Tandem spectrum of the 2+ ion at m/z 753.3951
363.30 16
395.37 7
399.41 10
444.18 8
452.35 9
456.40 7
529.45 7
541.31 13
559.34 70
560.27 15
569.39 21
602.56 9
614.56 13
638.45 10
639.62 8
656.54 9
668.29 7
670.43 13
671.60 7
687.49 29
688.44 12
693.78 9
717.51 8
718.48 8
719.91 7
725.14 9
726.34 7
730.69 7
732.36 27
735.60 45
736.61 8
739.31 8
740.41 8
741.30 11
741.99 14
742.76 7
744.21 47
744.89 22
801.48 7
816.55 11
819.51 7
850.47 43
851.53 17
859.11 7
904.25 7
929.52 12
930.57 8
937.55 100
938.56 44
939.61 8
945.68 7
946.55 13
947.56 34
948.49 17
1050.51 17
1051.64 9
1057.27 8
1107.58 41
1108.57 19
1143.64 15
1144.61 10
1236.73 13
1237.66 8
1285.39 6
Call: LGVEGLSYQPVSEK (0.99)
Mods: none
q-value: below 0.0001
Measured neutral mass: 1504.776 Da
Stretches of unproven order: L1-V3, P10-V11, S12-K14
What each peak is: 363.30 is y3, 399.41 is b4, 456.40 is b5, 541.31 is y5-H2O or a6, 559.34 is y5, 560.27 is y5 M+1, 569.39 is b6, 638.45 is b7-H2O, 656.54 is b7, 670.43 is y6-NH3, 671.60 is y6-NH3 M+1, 687.49 is y6, 688.44 is y6 M+1, 744.21 is precursor-H2O++, 801.48 is b8-H2O, 819.51 is b8, 850.47 is y7, 851.53 is y7 M+1, 929.52 is b9-H2O, 930.57 is b9-H2O M+1, 937.55 is y8, 938.56 is y8 M+1, 947.56 is b9, 948.49 is b9 M+1, 1050.51 is y9, 1051.64 is y9 M+1, 1107.58 is y10, 1108.57 is y10 M+1, 1143.64 is b11, 1144.61 is b11 M+1, 1236.73 is y11, 1237.66 is y11 M+1

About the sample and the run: This sample is of Magallana gigas origin. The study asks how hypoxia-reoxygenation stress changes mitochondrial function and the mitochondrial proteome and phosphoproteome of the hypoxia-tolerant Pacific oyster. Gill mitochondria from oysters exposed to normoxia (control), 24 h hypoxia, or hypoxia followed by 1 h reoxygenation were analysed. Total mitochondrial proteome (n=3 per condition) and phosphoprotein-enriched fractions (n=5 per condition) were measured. Experimental condition: material: gill mitochondria; extract: phosphoprotein-enriched mitochondrial proteins. The digesting enzyme was trypsin. MS2 resolution: low (0.5 m/z tolerance).